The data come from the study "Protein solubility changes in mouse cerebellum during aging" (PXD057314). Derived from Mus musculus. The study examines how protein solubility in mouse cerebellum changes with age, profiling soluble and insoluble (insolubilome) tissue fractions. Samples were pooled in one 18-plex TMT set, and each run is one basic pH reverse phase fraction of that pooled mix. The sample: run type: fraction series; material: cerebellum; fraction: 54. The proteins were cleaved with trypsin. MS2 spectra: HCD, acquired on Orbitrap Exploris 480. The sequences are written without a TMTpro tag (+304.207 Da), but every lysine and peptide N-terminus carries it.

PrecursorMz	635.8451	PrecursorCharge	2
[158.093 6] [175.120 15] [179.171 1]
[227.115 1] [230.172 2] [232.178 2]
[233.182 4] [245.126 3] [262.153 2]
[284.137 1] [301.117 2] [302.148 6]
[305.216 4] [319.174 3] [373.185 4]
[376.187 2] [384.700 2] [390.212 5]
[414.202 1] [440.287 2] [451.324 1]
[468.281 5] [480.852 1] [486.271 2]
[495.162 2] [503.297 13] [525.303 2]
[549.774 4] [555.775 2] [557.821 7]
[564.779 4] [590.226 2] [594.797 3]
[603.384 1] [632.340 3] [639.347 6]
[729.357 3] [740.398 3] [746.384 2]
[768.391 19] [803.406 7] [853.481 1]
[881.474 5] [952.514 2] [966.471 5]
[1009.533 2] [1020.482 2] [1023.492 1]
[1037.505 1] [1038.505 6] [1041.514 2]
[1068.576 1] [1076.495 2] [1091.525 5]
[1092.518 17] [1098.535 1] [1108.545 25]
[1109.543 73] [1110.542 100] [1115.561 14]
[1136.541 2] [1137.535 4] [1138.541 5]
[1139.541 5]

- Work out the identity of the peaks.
  175.12 [y1+]; 262.15 [y2+]; 319.17 [y3+]; 390.21 [y4+]; 503.30 [y5+]; 632.34 [y6+]; 746.38 [y7+]; 803.41 [y8+]; 468.28 [b1+]; 525.30 [b2+]; 639.35 [b3+]; 768.39 [b4+]; 881.47 [b5+]; 952.51 [b6+]; 1009.53 [b7+]; 158.09 [y1-NH3+]; 245.13 [y2-NH3+]; 302.15 [y3-NH3+]; 373.19 [y4-NH3+]; 486.27 [y5-NH3+]; 729.36 [y7-NH3+]; 440.29 [a1+]; 740.40 [a4+]; 853.48 [a5+]; 301.12 [int(GNE)]; 414.20 [int(GNEL)]; 305.22 [intact tag]

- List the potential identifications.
  #1 YGNELAGSR [99%]

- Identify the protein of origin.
  Testican-1 (Spock1, Q62288), residues 364 to 372.